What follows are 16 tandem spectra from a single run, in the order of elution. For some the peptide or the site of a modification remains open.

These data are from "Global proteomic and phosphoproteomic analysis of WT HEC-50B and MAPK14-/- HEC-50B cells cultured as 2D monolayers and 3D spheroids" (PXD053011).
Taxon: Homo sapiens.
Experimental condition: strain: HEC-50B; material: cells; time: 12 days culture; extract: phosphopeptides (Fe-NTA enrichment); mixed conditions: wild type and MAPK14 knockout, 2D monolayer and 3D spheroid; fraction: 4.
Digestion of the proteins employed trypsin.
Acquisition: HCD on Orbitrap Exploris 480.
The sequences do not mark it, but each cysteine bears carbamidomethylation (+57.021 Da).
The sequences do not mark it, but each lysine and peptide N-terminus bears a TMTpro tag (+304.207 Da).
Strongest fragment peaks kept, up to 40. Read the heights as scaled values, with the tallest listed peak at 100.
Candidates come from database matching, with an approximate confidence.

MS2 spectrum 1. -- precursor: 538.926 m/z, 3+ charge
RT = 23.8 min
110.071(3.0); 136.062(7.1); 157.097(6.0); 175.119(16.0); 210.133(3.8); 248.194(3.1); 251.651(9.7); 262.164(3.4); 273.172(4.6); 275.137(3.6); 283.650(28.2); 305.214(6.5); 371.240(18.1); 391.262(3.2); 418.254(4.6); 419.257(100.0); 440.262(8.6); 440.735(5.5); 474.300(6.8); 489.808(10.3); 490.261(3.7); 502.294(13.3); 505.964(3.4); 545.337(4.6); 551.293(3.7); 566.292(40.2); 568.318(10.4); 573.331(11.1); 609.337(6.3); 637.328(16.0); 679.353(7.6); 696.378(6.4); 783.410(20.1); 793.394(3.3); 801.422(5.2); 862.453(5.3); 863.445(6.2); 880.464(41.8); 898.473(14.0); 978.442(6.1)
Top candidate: NM[+15.9949]APSQQS[+79.9663]PVR
P(correct): 0.99
Alternatives: none in contention
Mods: oxidation on M2 and phosphorylation on S8
Formula: C57[13C]7H109N18[15N]2O24PS
Organism: Homo sapiens
Order not shown by the fragments: P4-S8, P9-V10
Fragment assignments: 175.119: y1 | 305.214: intact tag | 371.240: y3 | 391.262: a1 | 419.257: b1 | 440.262: y4-H3PO4 | 440.735: y8-H3PO4^2+ | 502.294: b2-CH4SO | 566.292: b2 | 568.318: y5-H3PO4 | 573.331: b3-CH4SO | 609.337: a3 | 637.328: b3 | 696.378: y6-H3PO4 | 783.410: y7-H3PO4 | 880.464: y8-H3PO4 | 978.442: y8

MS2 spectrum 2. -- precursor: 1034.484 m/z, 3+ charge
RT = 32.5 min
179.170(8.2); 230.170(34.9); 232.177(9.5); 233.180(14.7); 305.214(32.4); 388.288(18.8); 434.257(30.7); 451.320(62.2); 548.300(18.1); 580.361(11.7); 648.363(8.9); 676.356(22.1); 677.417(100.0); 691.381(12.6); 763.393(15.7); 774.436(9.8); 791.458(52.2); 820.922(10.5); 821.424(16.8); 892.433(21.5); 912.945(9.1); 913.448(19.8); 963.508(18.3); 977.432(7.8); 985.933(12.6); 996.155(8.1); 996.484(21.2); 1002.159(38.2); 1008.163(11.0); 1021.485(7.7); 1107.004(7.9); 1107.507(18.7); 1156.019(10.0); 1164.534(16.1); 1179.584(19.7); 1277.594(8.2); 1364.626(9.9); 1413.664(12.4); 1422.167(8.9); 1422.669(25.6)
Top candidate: ENQSEGKGSDS[+79.9663]DSEGDNPEK
P(correct): 0.85
Alternatives: ENQSEGKGS[+79.9663]DSDSEGDNPEK, probability 0.15
Same sequence; the site is what is uncertain.
Mods: phosphorylation on S11
Formula: C104[13C]21H201N28[15N]6O54P
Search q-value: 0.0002
Organism: Homo sapiens
Order not shown by the fragments: G6-K7, G8-D10, S11-D12, S13-E14, G15-D16
Fragment assignments for the first candidate: 305.214: intact tag | 434.257: b1 | 451.320: y1 | 548.300: b2 | 580.361: y2 | 648.363: a3 | 676.356: b3 | 677.417: y3 | 691.381: b7^2+ | 763.393: b4 | 774.436: y4-NH3 | 791.458: y4 | 820.922: b10^2+ | 821.424: b10^2+ 13C | 892.433: b5 | 912.945: b12-H3PO4^2+ | 913.448: b12-H3PO4^2+ 13C | 963.508: y6 | 1107.004: b16-H3PO4^2+ | 1107.507: b16-H3PO4^2+ 13C | 1179.584: y8

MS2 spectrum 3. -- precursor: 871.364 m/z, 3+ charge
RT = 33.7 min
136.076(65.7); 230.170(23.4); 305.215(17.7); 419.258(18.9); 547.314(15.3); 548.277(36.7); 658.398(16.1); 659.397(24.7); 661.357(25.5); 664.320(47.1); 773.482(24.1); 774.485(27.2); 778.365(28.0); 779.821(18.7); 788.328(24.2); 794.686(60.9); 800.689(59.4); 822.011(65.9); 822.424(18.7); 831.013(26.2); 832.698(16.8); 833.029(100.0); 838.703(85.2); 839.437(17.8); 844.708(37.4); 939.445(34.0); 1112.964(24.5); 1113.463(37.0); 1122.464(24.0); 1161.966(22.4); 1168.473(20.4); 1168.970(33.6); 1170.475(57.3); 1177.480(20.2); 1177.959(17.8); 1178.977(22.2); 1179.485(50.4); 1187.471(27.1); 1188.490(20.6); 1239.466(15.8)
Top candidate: NQGGYDRYS[+79.9663]GGNYRDNYDN
P(correct): 0.90
Alternatives: none in contention
Mods: phosphorylation on S9
Formula: C100[13C]7H152N31[15N]2O42P
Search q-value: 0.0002
Organism: Homo sapiens
Order not shown by the fragments: Y5-D6, Y8-S9, G10-N19
Fragment assignments: 136.076: imm Y | 305.215: intact tag | 419.258: b1 | 547.314: b2 | 548.277: b7^2+ | 661.357: b4 | 664.320: b9-H3PO4^2+ | 778.365: b12-H3PO4^2+ | 788.328: y13-H3PO4^2+ | 838.703: p-H3PO4^3+ | 939.445: b6 | 1187.471: y10

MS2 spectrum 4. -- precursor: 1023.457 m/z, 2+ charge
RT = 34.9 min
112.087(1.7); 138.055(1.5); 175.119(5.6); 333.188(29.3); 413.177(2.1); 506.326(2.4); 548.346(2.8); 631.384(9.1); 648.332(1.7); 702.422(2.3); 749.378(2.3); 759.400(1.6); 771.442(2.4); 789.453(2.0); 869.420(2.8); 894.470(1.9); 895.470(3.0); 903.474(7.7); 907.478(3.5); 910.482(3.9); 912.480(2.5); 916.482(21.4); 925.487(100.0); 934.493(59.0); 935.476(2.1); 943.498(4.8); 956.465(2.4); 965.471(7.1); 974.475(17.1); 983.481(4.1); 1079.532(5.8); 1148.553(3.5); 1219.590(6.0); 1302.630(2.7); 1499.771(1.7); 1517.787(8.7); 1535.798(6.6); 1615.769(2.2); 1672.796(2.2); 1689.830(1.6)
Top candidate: SRT[+79.9663]AS[+79.9663]GSSVTSLDGTR
P(correct): 0.60
Alternatives: S[+79.9663]RTAS[+79.9663]GSSVTSLDGTR, probability 0.15; SRT[+79.9663]ASGS[+79.9663]SVTSLDGTR, probability 0.10; other, probability 0.15
Same sequence; the site is what is uncertain.
Organism: Homo sapiens
Fragment assignments for the first candidate: 112.087: imm R-NH3 | 175.119: y1 | 333.188: y3 | 548.346: b2 | 631.384: b3-H3PO4 | 648.332: y6 | 702.422: b4-H3PO4 | 749.378: y7 | 869.420: b5-H3PO4 | 935.476: y9 | 974.475: p-H3PO4^2+ | 1079.532: y11 | 1148.553: y12-H3PO4 | 1219.590: y13-H3PO4 | 1615.769: b13-H3PO4 | 1672.796: b14-H3PO4

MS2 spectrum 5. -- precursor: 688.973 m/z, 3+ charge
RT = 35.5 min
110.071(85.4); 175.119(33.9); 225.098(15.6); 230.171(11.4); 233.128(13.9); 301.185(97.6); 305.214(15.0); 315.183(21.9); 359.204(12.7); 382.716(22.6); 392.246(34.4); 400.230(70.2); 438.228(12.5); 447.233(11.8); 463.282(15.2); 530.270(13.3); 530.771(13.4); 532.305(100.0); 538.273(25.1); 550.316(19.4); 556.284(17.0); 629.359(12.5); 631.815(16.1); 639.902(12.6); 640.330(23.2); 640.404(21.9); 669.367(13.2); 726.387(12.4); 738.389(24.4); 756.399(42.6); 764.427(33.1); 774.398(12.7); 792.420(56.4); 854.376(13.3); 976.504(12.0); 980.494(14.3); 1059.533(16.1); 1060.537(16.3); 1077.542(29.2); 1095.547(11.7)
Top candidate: SAS[+79.9663]PYPSHSLSS[+79.9663]PQR
P(correct): 0.90
Alternatives: SAS[+79.9663]PYPSHSLS[+79.9663]SPQR, probability 0.10
Same sequence; the site is what is uncertain.
Mods: phosphorylation on S3 and phosphorylation on S12
Formula: C76[13C]7H132N22[15N]2O33P2
Organism: Homo sapiens
Order not shown by the fragments: S3-H8, S9-S12, P13-Q14
Fragment assignments for the first candidate: 110.071: imm H | 175.119: y1 | 225.098: SH internal | 305.214: intact tag | 392.246: b1 | 400.230: y3 | 447.233: y8-H3PO4^2+ | 463.282: b2 | 532.305: b3-H3PO4 | 556.284: y5-H3PO4 | 629.359: b4-H3PO4 | 669.367: y6-H3PO4 | 756.399: y7-H3PO4 | 792.420: b5-H3PO4 | 854.376: y7 | 976.504: b7-H3PO4 | 980.494: y9-H3PO4 | 1077.542: y10-H3PO4

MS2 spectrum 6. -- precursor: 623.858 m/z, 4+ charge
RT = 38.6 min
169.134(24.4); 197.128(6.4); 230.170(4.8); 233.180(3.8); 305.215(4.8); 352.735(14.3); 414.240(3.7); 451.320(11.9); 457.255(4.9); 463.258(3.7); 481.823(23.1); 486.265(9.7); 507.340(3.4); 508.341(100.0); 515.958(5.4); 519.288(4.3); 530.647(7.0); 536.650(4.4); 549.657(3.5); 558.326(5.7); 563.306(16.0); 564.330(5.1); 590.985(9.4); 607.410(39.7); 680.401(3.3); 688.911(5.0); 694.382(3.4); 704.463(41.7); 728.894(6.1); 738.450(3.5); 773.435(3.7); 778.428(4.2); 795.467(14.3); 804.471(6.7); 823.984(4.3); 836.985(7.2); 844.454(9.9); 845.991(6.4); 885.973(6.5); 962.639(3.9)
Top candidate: KRS[+79.9663]PTESVNTPVGK
P(correct): 0.98
Alternatives: none in contention
Mods: phosphorylation on S3
Formula: C87[13C]21H186N23[15N]6O34P
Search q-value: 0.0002
Organism: Homo sapiens
Order not shown by the fragments: K1-E6, S7-N9
Fragment assignments: 169.134: PV-CO internal | 197.128: PV internal | 305.215: intact tag | 352.735: y4^2+ | 451.320: y1 | 463.258: b6^3+ | 481.823: b3-H3PO4^2+ | 508.341: y2 | 563.306: b9^3+ | 607.410: y3 | 688.911: b7-H3PO4^2+ | 694.382: b6^2+ | 704.463: y4 | 728.894: b7-H2O^2+ | 738.450: b8-H3PO4^2+ | 778.428: b8-H2O^2+ | 795.467: b9-H3PO4^2+ | 844.454: b9^2+ | 845.991: b10-H3PO4^2+ | 885.973: b10-H2O^2+ | 962.639: b3-H3PO4

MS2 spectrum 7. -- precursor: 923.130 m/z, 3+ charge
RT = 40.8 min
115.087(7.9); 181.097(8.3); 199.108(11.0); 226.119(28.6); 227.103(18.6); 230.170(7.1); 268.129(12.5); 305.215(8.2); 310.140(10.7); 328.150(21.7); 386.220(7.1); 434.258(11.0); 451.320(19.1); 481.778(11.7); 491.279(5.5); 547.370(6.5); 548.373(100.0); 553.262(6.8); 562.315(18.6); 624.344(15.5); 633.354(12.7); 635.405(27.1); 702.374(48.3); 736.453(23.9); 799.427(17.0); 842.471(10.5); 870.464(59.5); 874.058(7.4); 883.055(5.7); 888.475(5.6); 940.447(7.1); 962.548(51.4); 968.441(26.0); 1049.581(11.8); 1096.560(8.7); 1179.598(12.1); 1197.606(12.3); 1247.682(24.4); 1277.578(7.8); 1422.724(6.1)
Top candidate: EGAAS[+79.9663]PAPETPQPTSPETSPK
P(correct): 0.98
Alternatives: none in contention
Mods: phosphorylation on S5
Formula: C104[13C]14H190N25[15N]4O44P
Organism: Homo sapiens
Order not shown by the fragments: S5-A7, P8-Q12, P13-T14, P16-E17
Fragment assignments: 181.097: TP-H2O internal | 199.108: TP internal | 226.119: PQ internal | 227.103: PE internal | 305.215: intact tag | 310.140: PET-H2O internal | 328.150: PET internal | 434.258: b1 | 451.320: y1 | 481.778: y6^2+ | 491.279: b2 | 548.373: y2 | 553.262: PETPQ internal | 562.315: b3 | 624.344: y9^2+ | 633.354: b4 | 635.405: y3 | 702.374: b5-H3PO4 | 736.453: y4 | 799.427: b6-H3PO4 | 870.464: b7-H3PO4 | 940.447: a7 | 962.548: y6 | 968.441: b7 | 1049.581: y7 | 1096.560: b9-H3PO4 | 1197.606: b10-H3PO4 | 1247.682: y9 | 1277.578: b10-H2O | 1422.724: b12-H3PO4

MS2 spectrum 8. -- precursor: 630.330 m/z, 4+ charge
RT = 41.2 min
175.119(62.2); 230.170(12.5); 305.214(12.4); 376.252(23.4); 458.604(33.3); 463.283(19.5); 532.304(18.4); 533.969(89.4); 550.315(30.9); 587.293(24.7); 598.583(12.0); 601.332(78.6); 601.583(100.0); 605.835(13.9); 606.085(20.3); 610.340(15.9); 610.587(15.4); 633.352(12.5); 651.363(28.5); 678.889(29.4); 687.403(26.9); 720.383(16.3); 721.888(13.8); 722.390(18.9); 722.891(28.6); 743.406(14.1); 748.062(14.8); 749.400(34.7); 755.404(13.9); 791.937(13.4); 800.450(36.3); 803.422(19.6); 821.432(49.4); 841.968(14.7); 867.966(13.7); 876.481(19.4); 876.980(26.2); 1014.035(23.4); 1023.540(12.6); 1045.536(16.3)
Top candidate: ASSTST[+79.9663]PEPTRKPWER
P(correct): 0.90
Alternatives: ASSTS[+79.9663]TPEPTRKPWER, probability 0.05
Same sequence; the site is what is uncertain.
Mods: phosphorylation on T6
Formula: C94[13C]14H175N26[15N]4O36P
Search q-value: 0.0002
Organism: Homo sapiens
Order not shown by the fragments: S5-T6, P7-E8, P9-K12, P13-E15
Fragment assignments for the first candidate: 175.119: y1 | 305.214: intact tag | 376.252: b1 | 458.604: y8^3+ | 463.283: b2 | 532.304: b3-H2O | 533.969: y10^3+ | 550.315: b3 | 587.293: y4 | 605.835: p-H3PO4^4+ | 606.085: p-H3PO4^4+ 13C | 633.352: b4-H2O | 651.363: b4 | 678.889: y8-NH3^2+ | 687.403: y8^2+ | 720.383: b5-H2O | 743.406: y9-NH3^2+ | 791.937: y10-NH3^2+ | 800.450: y10^2+ | 821.432: b6-H3PO4 | 841.968: y11-H3PO4^2+

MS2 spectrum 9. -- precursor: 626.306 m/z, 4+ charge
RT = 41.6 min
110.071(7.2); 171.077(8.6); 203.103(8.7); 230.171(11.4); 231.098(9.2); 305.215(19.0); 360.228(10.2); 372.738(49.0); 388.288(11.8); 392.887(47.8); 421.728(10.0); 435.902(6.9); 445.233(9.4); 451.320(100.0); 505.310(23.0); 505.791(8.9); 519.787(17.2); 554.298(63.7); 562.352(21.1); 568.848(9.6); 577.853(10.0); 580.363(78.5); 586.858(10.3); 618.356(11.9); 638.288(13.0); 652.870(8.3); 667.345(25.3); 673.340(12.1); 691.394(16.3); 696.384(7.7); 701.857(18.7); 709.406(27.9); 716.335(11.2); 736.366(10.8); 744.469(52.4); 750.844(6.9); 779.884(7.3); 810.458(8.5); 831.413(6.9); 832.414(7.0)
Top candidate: SRLT[+79.9663]PVS[+79.9663]PESSSTEEK
P(correct): 0.70
Alternatives: S[+79.9663]RLTPVS[+79.9663]PESSSTEEK, probability 0.30
Same sequence; the site is what is uncertain.
Organism: Homo sapiens
Fragment assignments for the first candidate: 203.103: TE-CO internal | 231.098: TE internal | 305.215: intact tag | 372.738: b4-H3PO4^2+ | 421.728: b4^2+ | 451.320: y1 | 519.787: b6^2+ | 554.298: b7-H3PO4^2+ | 562.352: y2-H2O | 580.363: y2 | 667.345: b9-H3PO4^2+ | 691.394: y3-H2O | 709.406: y3 | 716.335: b9^2+ | 744.469: b4-H3PO4 | 750.844: b10-H2O^2+ | 810.458: y4

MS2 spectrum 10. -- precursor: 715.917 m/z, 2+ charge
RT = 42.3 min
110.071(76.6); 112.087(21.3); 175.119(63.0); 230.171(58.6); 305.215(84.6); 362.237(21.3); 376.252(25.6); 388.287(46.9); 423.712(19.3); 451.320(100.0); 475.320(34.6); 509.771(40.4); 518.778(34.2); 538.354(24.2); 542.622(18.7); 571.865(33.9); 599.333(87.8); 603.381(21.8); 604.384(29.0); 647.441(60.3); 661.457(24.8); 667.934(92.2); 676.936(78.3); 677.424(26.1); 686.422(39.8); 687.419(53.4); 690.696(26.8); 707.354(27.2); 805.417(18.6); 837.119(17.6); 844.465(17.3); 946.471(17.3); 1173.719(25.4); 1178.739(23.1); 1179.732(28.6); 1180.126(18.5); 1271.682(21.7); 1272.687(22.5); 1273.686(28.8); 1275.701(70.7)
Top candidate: GLQT[+79.9663]PVK
P(correct): 0.95
Alternatives: none in contention
Mods: phosphorylation on T4
Formula: C49[13C]14H110N11[15N]4O19P
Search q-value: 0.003
Organism: Homo sapiens
Order not shown by the fragments: P5-V6
Fragment assignments: 305.215: intact tag | 362.237: b1 | 451.320: y1 | 475.320: b2 | 603.381: b3 | 647.441: y3 | 686.422: b4-H3PO4

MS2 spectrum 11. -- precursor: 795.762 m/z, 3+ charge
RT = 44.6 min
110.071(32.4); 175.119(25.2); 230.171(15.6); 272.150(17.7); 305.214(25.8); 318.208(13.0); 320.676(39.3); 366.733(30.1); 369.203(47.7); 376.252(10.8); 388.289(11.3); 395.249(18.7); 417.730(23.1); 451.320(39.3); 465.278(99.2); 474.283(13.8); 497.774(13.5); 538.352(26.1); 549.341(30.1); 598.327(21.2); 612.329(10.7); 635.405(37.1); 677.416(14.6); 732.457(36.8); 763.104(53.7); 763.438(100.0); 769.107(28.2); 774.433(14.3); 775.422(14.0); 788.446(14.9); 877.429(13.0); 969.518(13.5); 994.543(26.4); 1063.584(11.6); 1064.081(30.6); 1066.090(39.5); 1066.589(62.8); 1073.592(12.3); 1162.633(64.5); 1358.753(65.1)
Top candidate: ALSGRAS[+79.9663]PVPAPSSGLHAAVR
P(correct): 0.90
Alternatives: none in contention
Mods: phosphorylation on S7
Formula: C94[13C]7H171N30[15N]2O32P
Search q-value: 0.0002
Organism: Homo sapiens
Order not shown by the fragments: L2-R5, A6-S7, P8-V9, P10-A11, P12-V20
Fragment assignments: 110.071: imm H | 175.119: y1 | 305.214: intact tag | 376.252: b1 | 395.249: b5^2+ | 465.278: b7-H3PO4^2+ | 497.774: y10^2+ | 612.329: b9^2+ | 763.104: p-H3PO4^3+ | 763.438: p-H3PO4^3+ 13C | 994.543: y10 | 1162.633: y12 | 1358.753: y14

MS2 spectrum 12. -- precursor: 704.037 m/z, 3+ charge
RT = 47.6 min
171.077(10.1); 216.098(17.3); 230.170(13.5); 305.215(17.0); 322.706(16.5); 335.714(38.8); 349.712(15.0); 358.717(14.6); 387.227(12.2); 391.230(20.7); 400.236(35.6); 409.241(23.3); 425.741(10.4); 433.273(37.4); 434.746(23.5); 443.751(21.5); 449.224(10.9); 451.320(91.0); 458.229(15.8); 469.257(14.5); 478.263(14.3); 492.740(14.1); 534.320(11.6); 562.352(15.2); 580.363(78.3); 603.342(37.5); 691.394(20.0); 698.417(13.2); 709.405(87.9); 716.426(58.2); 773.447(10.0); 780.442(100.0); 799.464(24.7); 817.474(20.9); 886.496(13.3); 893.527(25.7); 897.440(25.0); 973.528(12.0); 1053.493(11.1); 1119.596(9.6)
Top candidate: QTS[+79.9663]LTSSQLAEEK
P(correct): 0.98
Alternatives: none in contention
Mods: phosphorylation on S3
Formula: C74[13C]14H151N18[15N]4O34P
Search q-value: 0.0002
Organism: Homo sapiens
Order not shown by the fragments: S3-Q8
Fragment assignments: 216.098: SQ internal | 305.215: intact tag | 433.273: b1 | 451.320: y1 | 534.320: b2 | 562.352: y2-H2O | 580.363: y2 | 603.342: b3-H3PO4 | 691.394: y3-H2O | 709.405: y3 | 716.426: b4-H3PO4 | 780.442: y4 | 817.474: b5-H3PO4 | 893.527: y5 | 897.440: b5-H2O | 1119.596: b8-H3PO4

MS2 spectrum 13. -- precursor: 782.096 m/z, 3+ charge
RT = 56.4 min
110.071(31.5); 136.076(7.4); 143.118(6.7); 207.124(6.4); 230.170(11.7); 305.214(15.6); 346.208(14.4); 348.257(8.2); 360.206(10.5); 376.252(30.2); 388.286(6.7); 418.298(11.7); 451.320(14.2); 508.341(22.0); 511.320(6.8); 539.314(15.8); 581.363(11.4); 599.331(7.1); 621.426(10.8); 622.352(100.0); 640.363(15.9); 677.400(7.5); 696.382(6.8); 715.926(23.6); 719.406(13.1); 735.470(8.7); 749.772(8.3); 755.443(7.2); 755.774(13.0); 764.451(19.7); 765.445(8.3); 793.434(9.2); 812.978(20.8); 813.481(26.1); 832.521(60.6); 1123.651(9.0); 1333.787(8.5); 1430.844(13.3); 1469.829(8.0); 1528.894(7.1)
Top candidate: AYT[+79.9663]PPPPLGPHPNLGK
P(correct): 0.99
Alternatives: none in contention
Mods: phosphorylation on T3
Formula: C94[13C]14H169N22[15N]4O29P
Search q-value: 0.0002
Organism: Homo sapiens
Order not shown by the fragments: P7-L8, G9-H11
Fragment assignments: 110.071: imm H | 136.076: imm Y | 305.214: intact tag | 348.257: a1 | 376.252: b1 | 451.320: y1 | 508.341: y2 | 511.320: a2 | 539.314: b2 | 599.331: PPLGPH internal | 621.426: y3 | 622.352: b3-H3PO4 | 715.926: y11^2+ | 719.406: b4-H3PO4 | 735.470: y4 | 764.451: y12^2+ | 812.978: y13^2+ | 813.481: y13^2+ 13C | 832.521: y5 | 1123.651: y8 | 1333.787: y10 | 1430.844: y11

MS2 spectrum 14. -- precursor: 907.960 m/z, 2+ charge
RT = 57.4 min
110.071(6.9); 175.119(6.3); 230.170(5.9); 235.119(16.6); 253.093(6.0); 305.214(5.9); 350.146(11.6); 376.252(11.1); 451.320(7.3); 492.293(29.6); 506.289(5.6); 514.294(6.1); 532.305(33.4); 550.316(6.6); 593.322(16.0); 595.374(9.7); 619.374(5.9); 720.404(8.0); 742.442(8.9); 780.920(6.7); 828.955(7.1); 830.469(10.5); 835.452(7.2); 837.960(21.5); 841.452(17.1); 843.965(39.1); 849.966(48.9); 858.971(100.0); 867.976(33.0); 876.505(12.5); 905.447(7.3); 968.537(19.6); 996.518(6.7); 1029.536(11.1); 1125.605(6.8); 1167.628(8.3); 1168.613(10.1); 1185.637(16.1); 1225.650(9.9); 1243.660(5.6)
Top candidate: ASS[+79.9663]PPDRIDIFGR
P(correct): 0.98
Alternatives: none in contention
Mods: phosphorylation on S3
Formula: C70[13C]7H125N20[15N]2O26P
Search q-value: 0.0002
Organism: Homo sapiens
Order not shown by the fragments: S2-S3, P4-D6, I8-D9, I10-G12
Fragment assignments: 175.119: y1 | 305.214: intact tag | 376.252: b1 | 492.293: y4 | 532.305: b3-H3PO4 | 593.322: y10^2+ | 720.404: y6 | 858.971: p-H3PO4^2+ | 876.505: y7 | 1167.628: y10-H2O | 1168.613: y10-NH3 | 1185.637: y10 | 1225.650: b9-H3PO4

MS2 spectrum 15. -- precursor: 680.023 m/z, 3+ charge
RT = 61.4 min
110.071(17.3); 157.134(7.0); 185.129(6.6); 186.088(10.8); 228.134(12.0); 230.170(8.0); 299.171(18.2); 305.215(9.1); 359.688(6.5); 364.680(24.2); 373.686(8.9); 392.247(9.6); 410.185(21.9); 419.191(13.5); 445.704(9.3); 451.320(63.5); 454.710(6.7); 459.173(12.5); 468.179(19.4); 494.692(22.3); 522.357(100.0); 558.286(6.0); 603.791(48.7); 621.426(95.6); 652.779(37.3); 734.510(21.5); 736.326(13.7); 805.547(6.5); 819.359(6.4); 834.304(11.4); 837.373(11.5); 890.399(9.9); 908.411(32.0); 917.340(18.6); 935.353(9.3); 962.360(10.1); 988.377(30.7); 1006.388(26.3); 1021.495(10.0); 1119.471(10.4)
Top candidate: SCS[+79.9663]DTALNAIVAK
P(correct): 0.95
Alternatives: none in contention
Mods: phosphorylation on S3
Formula: C71[13C]14H147N18[15N]4O30PS
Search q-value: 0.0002
Organism: Homo sapiens
Order not shown by the fragments: C2-D4
Fragment assignments: 157.134: AL-CO internal | 185.129: AL internal | 186.088: NA internal | 228.134: LN internal | 299.171: ALN internal | 305.215: intact tag | 392.247: b1 | 451.320: y1 | 522.357: y2 | 621.426: y3 | 734.510: y4 | 736.326: b4-H3PO4 | 805.547: y5 | 834.304: b4 | 837.373: b5-H3PO4 | 908.411: b6-H3PO4 | 917.340: b5-H2O | 935.353: b5 | 988.377: b6-H2O | 1006.388: b6 | 1021.495: b7-H3PO4 | 1119.471: b7

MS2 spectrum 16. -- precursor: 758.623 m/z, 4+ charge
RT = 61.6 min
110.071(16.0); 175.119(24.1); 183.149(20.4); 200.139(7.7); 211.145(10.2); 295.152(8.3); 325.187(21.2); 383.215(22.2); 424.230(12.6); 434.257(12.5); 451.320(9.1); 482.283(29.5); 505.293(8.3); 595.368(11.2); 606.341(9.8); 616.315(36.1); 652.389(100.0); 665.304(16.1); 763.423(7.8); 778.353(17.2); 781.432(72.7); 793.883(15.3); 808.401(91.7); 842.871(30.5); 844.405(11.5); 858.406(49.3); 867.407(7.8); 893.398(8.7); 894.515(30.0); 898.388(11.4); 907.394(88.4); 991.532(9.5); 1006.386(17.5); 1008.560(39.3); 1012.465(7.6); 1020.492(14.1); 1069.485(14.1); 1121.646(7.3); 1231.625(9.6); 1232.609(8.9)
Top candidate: EATSDPSRT[+79.9663]PEEEPLNLEGLVAHR
P(correct): 0.70
Alternatives: EATSDPS[+79.9663]RTPEEEPLNLEGLVAHR, probability 0.30
Same sequence; the site is what is uncertain.
Organism: Homo sapiens
Fragment assignments for the first candidate: 110.071: imm H | 175.119: y1 | 183.149: PL-CO internal | 211.145: PL internal | 295.152: y2-NH3 | 325.187: PLN internal | 383.215: y3 | 434.257: b1 | 482.283: y4 | 505.293: b2 | 595.368: y5 | 606.341: b3 | 616.315: b9-H3PO4^2+ | 652.389: y6 | 665.304: b9^2+ | 763.423: y7-H2O | 778.353: b11^2+ | 781.432: y7 | 793.883: b12-H3PO4^2+ | 808.401: b5 | 842.871: b12^2+ | 858.406: b13-H3PO4^2+ | 894.515: y8 | 898.388: b13-H2O^2+ | 907.394: b13^2+ | 991.532: y9-NH3 | 1008.560: y9 | 1012.465: b15^2+ | 1020.492: y17^2+ | 1069.485: b16^2+ | 1121.646: y10 | 1231.625: b9-H3PO4